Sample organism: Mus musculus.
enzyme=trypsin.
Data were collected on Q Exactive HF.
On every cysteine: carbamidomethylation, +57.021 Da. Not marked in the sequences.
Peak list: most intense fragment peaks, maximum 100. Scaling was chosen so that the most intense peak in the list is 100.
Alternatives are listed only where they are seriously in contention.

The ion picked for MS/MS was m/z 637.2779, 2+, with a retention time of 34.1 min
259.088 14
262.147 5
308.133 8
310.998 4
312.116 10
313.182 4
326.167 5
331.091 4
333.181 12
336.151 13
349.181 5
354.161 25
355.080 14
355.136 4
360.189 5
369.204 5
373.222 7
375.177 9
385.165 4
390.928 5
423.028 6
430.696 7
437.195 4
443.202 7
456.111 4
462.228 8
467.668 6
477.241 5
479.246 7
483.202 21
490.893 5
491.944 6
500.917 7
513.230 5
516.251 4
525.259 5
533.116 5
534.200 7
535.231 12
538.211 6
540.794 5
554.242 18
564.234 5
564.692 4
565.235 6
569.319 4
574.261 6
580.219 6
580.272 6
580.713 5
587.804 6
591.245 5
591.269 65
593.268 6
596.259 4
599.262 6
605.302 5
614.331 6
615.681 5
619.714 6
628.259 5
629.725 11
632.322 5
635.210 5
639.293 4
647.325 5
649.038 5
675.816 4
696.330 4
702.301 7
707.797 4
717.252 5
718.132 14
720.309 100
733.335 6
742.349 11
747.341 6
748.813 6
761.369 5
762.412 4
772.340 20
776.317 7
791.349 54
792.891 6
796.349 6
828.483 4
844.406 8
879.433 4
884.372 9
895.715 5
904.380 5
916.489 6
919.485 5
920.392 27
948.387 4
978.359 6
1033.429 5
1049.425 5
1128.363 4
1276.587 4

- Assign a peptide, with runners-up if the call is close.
  [Gln->pyro-Glu]-QLEEAEEEASR (near certain)

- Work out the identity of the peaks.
  y2 at 262.15; a3 at 326.17; y3 at 333.18; b3-H2O at 336.15; b3 at 354.16; y4 at 462.23; b4 at 483.20; b5 at 554.24; y5 at 591.27; p-H2O 2+ at 628.26; y6-H2O at 702.30; y6 at 720.31; y7 at 791.35; y8 at 920.39; y9 at 1049.43

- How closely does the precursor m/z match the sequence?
  We calculate m/z 637.2808, so the error is -4.5 ppm.

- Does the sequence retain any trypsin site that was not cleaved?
  There are none.

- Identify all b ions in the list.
  b3, b4 and b5.

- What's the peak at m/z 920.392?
  The peak at m/z 920.392 comes from y8, that is, the last 8 residues (EAEEEASR), charge 1+.